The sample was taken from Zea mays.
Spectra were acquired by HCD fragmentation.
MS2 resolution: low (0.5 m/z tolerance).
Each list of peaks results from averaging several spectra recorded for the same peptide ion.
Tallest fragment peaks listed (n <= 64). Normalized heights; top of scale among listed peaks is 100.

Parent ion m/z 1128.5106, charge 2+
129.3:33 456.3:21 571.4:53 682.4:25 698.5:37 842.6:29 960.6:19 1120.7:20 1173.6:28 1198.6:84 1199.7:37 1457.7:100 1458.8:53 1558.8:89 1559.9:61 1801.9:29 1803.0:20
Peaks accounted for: 1457.7 is y(13); 1558.8 is y(14); 1198.6 is y(11); 1559.9 is y(14)+i; 1458.8 is y(13)+i; 1199.7 is y(11)+i; 698.5 is b(6); 842.6 is y(7); 1801.9 is y(16); 1173.6 is b(10); 1803.0 is y(16)+i
Leading candidate: VPEEGWTMQDGSPWPGNNVR (0.90)
Mods: none
Share of listed intensity explained: 77%
Order not fixed by the main ion series: V1-E4, G5-W6, M8-Q9, G11-P13, W14-R20